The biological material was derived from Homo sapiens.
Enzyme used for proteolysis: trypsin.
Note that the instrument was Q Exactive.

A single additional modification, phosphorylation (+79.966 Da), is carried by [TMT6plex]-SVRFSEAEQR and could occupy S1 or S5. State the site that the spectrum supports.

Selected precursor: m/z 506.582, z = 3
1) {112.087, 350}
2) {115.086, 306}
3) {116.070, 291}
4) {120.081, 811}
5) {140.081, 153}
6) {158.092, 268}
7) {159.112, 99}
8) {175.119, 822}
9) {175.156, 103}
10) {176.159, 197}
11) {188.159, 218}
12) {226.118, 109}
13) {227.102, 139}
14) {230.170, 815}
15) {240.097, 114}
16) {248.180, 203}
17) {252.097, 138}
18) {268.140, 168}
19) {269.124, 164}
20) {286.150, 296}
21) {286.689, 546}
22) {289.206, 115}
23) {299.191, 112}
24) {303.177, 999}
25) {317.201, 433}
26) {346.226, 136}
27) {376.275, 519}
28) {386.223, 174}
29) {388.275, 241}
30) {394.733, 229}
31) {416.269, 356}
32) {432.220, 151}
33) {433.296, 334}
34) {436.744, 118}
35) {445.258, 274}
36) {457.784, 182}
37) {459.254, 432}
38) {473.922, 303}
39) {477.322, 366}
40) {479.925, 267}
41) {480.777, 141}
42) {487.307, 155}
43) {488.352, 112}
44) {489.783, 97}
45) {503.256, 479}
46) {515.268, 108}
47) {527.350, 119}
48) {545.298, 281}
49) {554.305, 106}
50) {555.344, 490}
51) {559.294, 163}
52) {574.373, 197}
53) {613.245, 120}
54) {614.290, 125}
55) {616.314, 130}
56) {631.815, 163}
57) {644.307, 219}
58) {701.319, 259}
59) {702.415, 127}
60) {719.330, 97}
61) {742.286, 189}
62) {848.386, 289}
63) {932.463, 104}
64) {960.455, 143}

The modification resides on S5; written in full, [TMT6plex]-SVRFS[Phospho]EAEQR. There is a fit between b3^2+ at 286.689, b1 at 317.201 and b2 at 416.269 and S5, and none between b3^2+ at 286.689, b1 at 317.201 and b2 at 416.269 and S1.

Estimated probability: 0.99
Assigned peaks: 112.087 is Imm-R-NH3; 120.081 is Imm-F; 158.092 is y1-NH3; 175.119 is y1; 230.170 is tag ion; 286.150 is y2-NH3; 286.689 is b3^2+; 289.206 is a1; 303.177 is y2; 317.201 is b1; 388.275 is a2; 394.733 is b5-H3PO4^2+; 416.269 is b2; 432.220 is y3; 459.254 is b6-H3PO4^2+; 473.922 is precursor-H3PO4^3+; 503.256 is y4; 555.344 is b3-NH3; 559.294 is b8-H3PO4^2+; 614.290 is y5-H2O; 701.319 is y6-H3PO4; 702.415 is b4-NH3; 848.386 is y7-H3PO4